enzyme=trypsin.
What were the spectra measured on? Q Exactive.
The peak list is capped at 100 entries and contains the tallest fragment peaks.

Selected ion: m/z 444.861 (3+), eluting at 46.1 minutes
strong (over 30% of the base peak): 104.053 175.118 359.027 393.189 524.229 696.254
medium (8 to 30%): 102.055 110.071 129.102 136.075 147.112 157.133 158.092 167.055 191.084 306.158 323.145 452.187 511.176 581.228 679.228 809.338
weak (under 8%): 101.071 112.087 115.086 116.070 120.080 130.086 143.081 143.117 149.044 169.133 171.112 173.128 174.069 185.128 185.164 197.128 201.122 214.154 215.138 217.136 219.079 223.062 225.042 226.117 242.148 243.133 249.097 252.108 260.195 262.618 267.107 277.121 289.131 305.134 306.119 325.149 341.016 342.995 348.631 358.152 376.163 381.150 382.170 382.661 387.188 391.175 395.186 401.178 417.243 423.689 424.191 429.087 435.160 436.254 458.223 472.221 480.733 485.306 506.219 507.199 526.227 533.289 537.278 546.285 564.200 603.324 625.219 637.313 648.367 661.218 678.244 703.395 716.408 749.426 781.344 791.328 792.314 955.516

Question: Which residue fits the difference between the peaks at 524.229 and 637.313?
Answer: Peak-to-peak difference 113.084; matches leucine or isoleucine (L/I), residue mass 113.084.

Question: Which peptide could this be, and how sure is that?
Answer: ANHEEDLMSMR
Confidence: high, 99%

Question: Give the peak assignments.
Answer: 175.118: y1 +R, 306.158: y2 +M, 393.189: y3 +S, 524.229: y4 +M, 262.618: y4^2, 637.313: y5 +L, 323.145: b3 +ANH, 452.187: b4 +E, 581.228: b5 +E, 696.254: b6 +D, 348.631: b6^2, 809.338: b7 +L, 289.131: y2-NH3, 376.163: y3-NH3, 506.219: y4-H2O, 507.199: y4-NH3, 305.134: b3-H2O, 306.119: b3-NH3, 435.160: b4-NH3, 564.200: b5-NH3, 678.244: b6-H2O, 679.228: b6-NH3, 791.328: b7-H2O, 792.314: b7-NH3, 158.092: a2, 424.191: a4, 781.344: a7, 191.084: internal MS-CO, 219.079: internal MS, 249.097: internal HE-H2O, 252.108: internal NH, 267.107: internal HE, 381.150: internal NHE, 511.176: internal HEED, 102.055: immonium E, 104.053: immonium M, 110.071: immonium H, 112.087: immonium R-NH3